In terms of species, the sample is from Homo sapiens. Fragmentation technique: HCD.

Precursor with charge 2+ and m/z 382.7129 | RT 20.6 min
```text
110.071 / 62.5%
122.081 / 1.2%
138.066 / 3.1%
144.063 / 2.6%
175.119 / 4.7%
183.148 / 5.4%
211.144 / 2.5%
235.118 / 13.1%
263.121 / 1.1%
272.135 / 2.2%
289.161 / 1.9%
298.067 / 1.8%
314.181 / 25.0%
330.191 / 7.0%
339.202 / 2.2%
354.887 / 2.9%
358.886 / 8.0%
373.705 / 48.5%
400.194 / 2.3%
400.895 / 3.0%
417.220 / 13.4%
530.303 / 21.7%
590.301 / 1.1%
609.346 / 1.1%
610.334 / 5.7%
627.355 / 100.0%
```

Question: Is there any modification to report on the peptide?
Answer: No, none to report.

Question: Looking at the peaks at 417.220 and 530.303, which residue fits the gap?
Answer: The spacing of 113.083 matches leucine or isoleucine (L/I), whose residue mass is 113.084.

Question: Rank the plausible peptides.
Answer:
#1 HPLQNR [90%]

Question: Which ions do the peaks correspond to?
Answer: 110.071 (imm H), 175.119 (y1), 183.148 (int(PL-CO)), 211.144 (int(PL)), 235.118 (b2), 272.135 (y2-NH3), 289.161 (y2), 314.181 (y5(2+)), 330.191 (b3-H2O), 339.202 (int(PLQ)), 373.705 (prec-H2O(2+)), 400.194 (y3-NH3), 417.220 (y3), 530.303 (y4), 590.301 (b5), 610.334 (y5-NH3), 627.355 (y5)